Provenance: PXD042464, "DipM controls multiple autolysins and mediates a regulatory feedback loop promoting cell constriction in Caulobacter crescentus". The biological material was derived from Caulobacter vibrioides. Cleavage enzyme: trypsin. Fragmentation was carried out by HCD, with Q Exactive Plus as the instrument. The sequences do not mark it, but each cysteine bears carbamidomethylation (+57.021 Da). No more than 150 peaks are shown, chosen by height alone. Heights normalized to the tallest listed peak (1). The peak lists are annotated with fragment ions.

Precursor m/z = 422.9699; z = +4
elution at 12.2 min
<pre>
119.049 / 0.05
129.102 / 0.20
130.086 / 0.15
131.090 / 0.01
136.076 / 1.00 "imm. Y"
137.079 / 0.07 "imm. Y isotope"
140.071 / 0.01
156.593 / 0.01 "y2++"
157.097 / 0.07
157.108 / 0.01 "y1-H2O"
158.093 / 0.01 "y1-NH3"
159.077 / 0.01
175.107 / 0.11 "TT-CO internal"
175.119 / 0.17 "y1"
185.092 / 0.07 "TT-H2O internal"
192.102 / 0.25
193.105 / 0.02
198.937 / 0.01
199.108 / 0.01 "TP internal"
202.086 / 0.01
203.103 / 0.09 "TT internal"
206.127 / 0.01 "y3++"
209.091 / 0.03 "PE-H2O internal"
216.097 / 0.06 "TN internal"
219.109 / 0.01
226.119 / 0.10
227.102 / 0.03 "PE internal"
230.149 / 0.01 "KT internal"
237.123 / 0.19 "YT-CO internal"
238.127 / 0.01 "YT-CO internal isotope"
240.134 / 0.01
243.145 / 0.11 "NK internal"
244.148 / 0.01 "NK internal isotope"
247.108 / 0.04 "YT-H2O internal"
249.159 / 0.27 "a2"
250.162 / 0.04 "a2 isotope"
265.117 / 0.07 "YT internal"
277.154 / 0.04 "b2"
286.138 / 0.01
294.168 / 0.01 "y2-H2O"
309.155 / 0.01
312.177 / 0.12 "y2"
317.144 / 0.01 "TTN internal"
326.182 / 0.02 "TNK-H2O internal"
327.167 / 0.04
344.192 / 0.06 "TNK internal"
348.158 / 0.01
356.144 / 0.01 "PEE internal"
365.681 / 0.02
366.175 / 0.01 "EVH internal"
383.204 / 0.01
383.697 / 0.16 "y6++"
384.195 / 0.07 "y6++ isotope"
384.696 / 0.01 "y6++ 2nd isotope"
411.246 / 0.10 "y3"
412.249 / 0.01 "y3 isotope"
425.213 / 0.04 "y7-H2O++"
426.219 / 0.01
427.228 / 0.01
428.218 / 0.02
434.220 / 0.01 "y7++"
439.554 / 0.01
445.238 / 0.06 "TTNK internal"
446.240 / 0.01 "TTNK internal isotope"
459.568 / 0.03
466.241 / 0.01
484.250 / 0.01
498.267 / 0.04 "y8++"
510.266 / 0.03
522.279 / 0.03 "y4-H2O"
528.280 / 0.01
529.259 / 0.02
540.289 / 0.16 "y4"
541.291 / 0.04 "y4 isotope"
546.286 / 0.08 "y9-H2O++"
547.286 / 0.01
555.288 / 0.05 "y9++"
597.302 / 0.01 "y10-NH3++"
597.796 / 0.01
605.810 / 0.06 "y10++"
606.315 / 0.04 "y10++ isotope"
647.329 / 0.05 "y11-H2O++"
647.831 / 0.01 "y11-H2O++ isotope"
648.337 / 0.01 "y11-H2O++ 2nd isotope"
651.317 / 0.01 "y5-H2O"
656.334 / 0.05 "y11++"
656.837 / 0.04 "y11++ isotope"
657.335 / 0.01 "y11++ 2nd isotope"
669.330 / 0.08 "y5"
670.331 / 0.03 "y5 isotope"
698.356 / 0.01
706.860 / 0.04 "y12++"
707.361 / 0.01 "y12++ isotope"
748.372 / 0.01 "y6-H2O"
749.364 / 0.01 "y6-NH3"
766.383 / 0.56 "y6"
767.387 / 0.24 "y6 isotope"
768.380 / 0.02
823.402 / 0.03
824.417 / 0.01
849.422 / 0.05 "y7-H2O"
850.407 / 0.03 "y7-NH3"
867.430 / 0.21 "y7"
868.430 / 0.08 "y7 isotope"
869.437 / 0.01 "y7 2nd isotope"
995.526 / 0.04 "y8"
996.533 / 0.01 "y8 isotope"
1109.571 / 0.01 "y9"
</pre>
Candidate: IYTTTNKTPEEVHR
Certainty: firm, 99%
Modifications: none
Elemental formula: C73H117N21O25
Monoisotopic mass: 1687.8529 Da
Precursor mass error: -1.5 ppm
Bond coverage: 12 of 13
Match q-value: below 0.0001
From protein: DUF885 domain-containing protein (CCNA_03148, A0A0H3CAV8)
Residues: 284-297
Organism: Caulobacter vibrioides
Measured neutral mass: 1687.850 Da
Stretches of unproven order: I1-Y2